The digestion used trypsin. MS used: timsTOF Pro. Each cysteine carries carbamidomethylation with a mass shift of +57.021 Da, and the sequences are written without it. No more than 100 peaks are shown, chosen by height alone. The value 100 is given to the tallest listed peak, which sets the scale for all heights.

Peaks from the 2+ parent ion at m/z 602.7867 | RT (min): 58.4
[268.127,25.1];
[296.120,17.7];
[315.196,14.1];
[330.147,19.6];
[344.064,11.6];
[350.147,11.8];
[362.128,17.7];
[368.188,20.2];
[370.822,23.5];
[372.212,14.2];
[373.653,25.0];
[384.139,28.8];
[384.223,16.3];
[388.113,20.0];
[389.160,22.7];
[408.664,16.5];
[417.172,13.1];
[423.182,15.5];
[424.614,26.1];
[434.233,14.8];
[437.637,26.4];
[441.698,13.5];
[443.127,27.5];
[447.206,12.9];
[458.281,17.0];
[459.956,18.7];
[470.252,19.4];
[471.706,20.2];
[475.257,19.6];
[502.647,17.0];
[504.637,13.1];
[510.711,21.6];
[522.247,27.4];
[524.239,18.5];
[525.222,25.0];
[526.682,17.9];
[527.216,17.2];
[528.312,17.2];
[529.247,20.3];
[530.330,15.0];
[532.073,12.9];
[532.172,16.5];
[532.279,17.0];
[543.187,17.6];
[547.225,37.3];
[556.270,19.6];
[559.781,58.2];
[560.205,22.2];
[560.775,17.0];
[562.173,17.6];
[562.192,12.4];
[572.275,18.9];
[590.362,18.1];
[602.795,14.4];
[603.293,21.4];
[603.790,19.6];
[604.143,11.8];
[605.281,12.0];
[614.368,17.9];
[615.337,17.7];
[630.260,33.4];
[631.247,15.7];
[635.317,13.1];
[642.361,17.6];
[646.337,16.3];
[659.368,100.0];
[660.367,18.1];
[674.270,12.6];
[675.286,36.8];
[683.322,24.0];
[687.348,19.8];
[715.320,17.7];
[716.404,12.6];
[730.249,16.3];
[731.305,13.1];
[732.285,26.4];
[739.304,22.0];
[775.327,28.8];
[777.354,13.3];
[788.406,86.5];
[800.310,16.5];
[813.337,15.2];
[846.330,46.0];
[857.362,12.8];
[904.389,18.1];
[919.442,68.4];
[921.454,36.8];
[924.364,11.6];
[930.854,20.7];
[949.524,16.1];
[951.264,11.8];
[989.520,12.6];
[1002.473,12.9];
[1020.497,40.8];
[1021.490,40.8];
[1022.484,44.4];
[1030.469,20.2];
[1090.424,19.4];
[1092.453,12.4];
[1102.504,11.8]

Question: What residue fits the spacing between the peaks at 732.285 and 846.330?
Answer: Gap 114.045: asparagine (N), residue mass 114.043.

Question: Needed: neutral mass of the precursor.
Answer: In daltons, 1203.559, from (m/z − 1.00728) × 2.

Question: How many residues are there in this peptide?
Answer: It has 11 residues.

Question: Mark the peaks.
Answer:
- 530.330: y5
- 659.368: y6 +E
- 788.406: y7 +E
- 919.442: y8 +M
- 1020.497: y9 +T
- 417.172: b4
- 732.285: b7 +EEG
- 846.330: b8 +N
- 1002.473: y9-H2O
- 268.127: b3-H2O
- 602.795: p++
- 330.147: internal PTM
- 384.223: internal GNIV
- 603.293: p++ iso1
- 603.790: p++ iso2
- 660.367: y6 iso1

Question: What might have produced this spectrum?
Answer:
  SPTMEEGNIVK - 0.99

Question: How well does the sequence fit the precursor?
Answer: theoretical_mz=602.7975; error=-18.0 ppm.

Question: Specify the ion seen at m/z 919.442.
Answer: m/z 919.442: y8, the last 8 residues (MEEGNIVK), charge 1+.